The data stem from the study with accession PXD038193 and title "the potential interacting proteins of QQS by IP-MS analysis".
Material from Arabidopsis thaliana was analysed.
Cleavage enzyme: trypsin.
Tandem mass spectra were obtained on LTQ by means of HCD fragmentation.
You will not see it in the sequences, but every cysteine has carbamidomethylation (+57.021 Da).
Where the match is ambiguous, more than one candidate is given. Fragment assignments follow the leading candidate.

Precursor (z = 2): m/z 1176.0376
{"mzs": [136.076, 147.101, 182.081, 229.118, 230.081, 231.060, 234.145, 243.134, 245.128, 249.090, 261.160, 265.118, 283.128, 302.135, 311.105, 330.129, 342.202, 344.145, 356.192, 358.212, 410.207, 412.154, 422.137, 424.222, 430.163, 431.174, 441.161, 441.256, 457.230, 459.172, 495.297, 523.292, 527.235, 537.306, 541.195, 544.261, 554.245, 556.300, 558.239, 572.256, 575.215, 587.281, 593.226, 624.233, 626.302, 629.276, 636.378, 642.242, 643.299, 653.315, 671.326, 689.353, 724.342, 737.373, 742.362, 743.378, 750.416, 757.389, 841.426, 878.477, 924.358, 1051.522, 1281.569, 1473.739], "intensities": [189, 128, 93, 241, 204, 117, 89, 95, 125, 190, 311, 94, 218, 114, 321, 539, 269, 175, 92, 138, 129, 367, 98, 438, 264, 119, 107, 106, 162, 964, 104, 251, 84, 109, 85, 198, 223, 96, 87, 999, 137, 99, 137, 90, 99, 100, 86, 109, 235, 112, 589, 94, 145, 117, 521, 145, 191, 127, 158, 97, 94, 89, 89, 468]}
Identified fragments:
m/z 182.081: y1 +Y
m/z 283.128: y2 +T
m/z 430.163: y3 +M(+15.99)
m/z 593.226: y4 +Y
m/z 924.358: y7 +TTE
m/z 1281.569: y10 +PFI
m/z 231.060: b2 +DD
m/z 330.129: b3 +V
m/z 459.172: b4 +E
m/z 572.256: b5 +L
m/z 671.326: b6 +V
m/z 742.362: b7 +A
m/z 841.426: b8 +V
m/z 265.118: y2-H2O
m/z 412.154: y3-H2O
m/z 575.215: y4-H2O
m/z 441.161: b4-H2O
m/z 554.245: b5-H2O
m/z 653.315: b6-H2O
m/z 302.135: a3
m/z 431.174: a4
m/z 544.261: a5
m/z 229.118: internal VE
m/z 243.134: internal EL
m/z 245.128: internal PF
m/z 249.090: internal M(+15.99)T
m/z 261.160: internal FI
m/z 311.105: internal YM(+15.99)
m/z 342.202: internal VEL
m/z 344.145: internal DVE
m/z 358.212: internal PFI
m/z 457.230: internal DVEL
m/z 541.195: internal TEYM(+15.99)
m/z 689.353: internal PFITTE
m/z 136.076: imm Y
Interpretation: DDVELVAVNDPFITTEYM(+15.99)TY, probability 99%
PTMs: oxidation on M18 | Matched intensity: 67% | Bonds covered: 13 of 19 | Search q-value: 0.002 | Neutral mass: 2350.061 Da | Stretches of unproven order: N9-D10, P11-I13, T14-E16